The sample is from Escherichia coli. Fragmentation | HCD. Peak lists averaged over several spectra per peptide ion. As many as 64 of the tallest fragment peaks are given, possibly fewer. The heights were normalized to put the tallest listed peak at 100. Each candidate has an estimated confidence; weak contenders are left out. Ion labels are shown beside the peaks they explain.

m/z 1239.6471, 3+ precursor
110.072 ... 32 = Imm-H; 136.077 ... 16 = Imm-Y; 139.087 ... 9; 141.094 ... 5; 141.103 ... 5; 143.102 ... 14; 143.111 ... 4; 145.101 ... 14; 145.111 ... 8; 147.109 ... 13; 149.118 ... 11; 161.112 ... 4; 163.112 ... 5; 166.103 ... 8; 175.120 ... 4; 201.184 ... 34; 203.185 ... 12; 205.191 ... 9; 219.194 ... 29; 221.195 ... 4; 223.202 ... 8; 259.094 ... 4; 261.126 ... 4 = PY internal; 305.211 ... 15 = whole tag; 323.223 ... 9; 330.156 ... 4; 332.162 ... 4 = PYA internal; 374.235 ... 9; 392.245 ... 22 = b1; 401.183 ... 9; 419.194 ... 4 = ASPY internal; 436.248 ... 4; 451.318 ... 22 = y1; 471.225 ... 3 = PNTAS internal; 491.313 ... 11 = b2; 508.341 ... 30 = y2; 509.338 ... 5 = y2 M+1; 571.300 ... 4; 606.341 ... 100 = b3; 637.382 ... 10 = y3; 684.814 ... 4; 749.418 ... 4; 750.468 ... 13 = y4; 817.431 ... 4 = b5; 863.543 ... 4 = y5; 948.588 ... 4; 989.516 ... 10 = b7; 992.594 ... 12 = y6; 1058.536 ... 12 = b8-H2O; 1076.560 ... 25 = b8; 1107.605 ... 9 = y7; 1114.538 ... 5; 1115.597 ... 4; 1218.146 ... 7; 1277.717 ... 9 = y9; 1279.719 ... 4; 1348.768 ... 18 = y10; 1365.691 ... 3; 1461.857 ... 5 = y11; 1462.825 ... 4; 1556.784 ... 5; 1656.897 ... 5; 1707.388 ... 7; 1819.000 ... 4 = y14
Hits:
#1 [+304.2054]-SVDPNTASPYASYLQYGHIAGIDEILEGK[+304.2054] (secure)
Modified residues: an iTRAQ 8-plex tag on the N-terminus and an iTRAQ 8-plex tag on K29; Chemical formula: C153[13C]14H258N40[15N]2O53; Monoisotopic mass: 3715.9195 Da; Share of listed intensity explained: 58%; From protein: Periplasmic oligopeptide-binding protein OppA (oppA, P23843); Species: Escherichia coli